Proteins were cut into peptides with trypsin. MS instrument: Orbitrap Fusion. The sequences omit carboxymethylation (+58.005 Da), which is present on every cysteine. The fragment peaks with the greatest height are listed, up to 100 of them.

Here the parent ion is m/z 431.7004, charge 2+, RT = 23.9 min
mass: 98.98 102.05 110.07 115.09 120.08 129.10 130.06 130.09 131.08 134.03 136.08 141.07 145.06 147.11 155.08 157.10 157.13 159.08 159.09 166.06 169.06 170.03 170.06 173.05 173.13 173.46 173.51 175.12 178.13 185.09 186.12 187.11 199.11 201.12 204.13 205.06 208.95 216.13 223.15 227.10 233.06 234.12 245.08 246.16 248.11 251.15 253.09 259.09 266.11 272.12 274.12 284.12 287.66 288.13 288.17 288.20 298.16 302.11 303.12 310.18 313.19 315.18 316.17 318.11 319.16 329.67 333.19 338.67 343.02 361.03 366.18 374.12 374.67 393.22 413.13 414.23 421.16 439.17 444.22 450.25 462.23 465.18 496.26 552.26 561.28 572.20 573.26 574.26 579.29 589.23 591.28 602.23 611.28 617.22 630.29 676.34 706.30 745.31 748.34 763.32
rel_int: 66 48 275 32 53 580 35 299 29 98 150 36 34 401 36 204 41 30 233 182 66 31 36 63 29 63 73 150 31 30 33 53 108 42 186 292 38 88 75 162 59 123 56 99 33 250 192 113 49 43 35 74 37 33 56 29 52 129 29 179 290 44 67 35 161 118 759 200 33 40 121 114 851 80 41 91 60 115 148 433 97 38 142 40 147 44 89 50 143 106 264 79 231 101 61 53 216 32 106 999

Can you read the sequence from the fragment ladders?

Given a precursor m/z of 431.7004 and a charge of 2+, the neutral mass equals 861.386 Da.

y fragments, read from the C-terminus, starting with one water and one proton (19.018):
y1 147.11: +128.09 = K
y2 333.19: +186.08 = W
y3 462.23: +129.04 = E
y4 591.28: +129.05 = E
y5 706.30: +115.02 = D
y6 763.32: +57.02 = G
Remainder from the last y ion to MH+: 99.07 = V

Starting from a proton (1.007), the b series reads from the N-terminus:
b 157.10: +156.09 = possibly R, or G + V (order not shown)
b 272.12: +115.02 = D

Peptide matched to the spectrum: VGDEEWK, computed mass 861.387 Da.

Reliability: 0.99
Interpreted peaks: 102.05 = E immonium, 129.10 = a2, 130.09 = y1-NH3, 147.11 = y1, 157.10 = b2, 159.09 = W immonium, 272.12 = b3, 315.18 = y2-H2O, 316.17 = y2-NH3, 333.19 = y2, 374.12 = int DEE, 444.22 = y3-H2O, 462.23 = y3, 573.26 = y4-H2O, 591.28 = y4, 706.30 = y5, 745.31 = y6-H2O, 763.32 = y6